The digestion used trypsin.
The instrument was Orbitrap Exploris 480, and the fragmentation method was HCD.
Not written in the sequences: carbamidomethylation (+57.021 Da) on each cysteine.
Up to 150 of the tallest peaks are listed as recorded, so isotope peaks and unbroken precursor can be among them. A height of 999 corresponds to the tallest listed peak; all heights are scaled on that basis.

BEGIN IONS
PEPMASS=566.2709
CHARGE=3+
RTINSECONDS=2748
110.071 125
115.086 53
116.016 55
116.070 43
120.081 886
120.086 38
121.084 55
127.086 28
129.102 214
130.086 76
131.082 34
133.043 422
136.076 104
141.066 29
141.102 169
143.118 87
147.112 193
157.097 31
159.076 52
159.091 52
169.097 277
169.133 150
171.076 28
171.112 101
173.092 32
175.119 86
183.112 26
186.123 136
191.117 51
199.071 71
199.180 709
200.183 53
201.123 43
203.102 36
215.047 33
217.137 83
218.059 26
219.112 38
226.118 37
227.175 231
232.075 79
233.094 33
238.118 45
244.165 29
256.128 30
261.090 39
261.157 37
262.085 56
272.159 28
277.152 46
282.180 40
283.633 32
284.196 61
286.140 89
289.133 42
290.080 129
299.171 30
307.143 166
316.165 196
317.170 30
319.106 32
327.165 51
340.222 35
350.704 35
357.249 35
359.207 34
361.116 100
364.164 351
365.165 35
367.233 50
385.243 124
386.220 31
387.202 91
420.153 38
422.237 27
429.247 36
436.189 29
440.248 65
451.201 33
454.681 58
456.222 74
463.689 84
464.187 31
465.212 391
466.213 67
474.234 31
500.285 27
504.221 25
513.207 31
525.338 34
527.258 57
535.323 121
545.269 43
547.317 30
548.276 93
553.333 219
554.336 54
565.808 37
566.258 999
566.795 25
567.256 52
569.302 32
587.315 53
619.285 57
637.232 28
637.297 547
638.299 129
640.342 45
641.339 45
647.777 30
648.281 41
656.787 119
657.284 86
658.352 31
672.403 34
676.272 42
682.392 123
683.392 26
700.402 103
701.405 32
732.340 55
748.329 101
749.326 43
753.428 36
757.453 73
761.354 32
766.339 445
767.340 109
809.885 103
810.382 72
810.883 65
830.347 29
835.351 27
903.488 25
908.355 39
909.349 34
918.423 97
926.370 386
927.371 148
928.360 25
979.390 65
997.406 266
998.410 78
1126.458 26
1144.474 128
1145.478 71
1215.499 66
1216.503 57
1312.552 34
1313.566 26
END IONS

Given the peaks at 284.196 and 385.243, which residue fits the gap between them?
Gap of 101.047 observed, consistent with residue mass 101.048 for threonine (T).

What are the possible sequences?
IIGTPAFACEATTGCK (confidence 99%)

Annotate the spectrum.
120.081 is immonium F, 199.180 is a2, 637.297 is y6, 766.339 is y7, 133.043 is immonium C(cam), 465.212 is y4, 926.370 is y8, 364.164 is y3, 169.097 is internal-PA, 997.406 is y9, 227.175 is b2, 553.333 is b6, 129.102 is y1-H2O, 316.165 is internal-PAF, 147.112 is y1, 141.102 is internal-PA-CO, 307.143 is y2, 927.371 is y8 M+1, 290.080 is internal-CE, 638.299 is y6 M+1, 1144.474 is y10, 385.243 is b4, 682.392 is b7-H2O, 535.323 is b6-H2O, 656.787 is y12 2+, 767.340 is y7 M+1, 700.402 is b7, 748.329 is y7-H2O, 171.112 is internal-IG, 361.116 is internal-ACE, 387.202 is internal-PAFA, 143.118 is internal-IG-CO, 657.284 is y12 2+ M+1, 463.689 is y8 2+, 232.075 is internal-AC, 998.410 is y9 M+1, 130.086 is y1-NH3, 1145.478 is y10 M+1, 466.213 is y4 M+1, 979.390 is y9-H2O, 284.196 is b3, 454.681 is y8-H2O 2+, 619.285 is y6-H2O, 262.085 is internal-CE-CO, 121.084 is immonium F M+1, 554.336 is b6 M+1, 200.183 is a2 M+1, 159.076 is internal-GT, 327.165 is internal-GTPA, 191.117 is internal-AF-CO, 367.233 is b4-H2O, 238.118 is internal-GTP-H2O, 749.326 is y7-H2O M+1, 676.272 is internal-PAFACE, 289.133 is y2-H2O, 648.281 is y12-H2O 2+ M+1, 908.355 is y8-H2O, 219.112 is internal-AF, 420.153 is internal-TTGC, 203.102 is internal-TT, 753.428 is b8-H2O, 357.249 is a4, 365.165 is y3 M+1, 672.403 is a7, 525.338 is a6, 131.082 is internal-GT-CO, 319.106 is internal-TGC, 701.405 is b7 M+1, 173.092 is internal-AT, 283.633 is y5 2+, 464.187 is y8 2+ M+1, 317.170 is internal-PAF M+1, 256.128 is internal-GTP, 647.777 is y12-H2O 2+, 141.066 is internal-GT-H2O, 272.159 is internal-IGT, 1126.458 is y10-H2O, 218.059 is internal-GC, 683.392 is b7-H2O M+1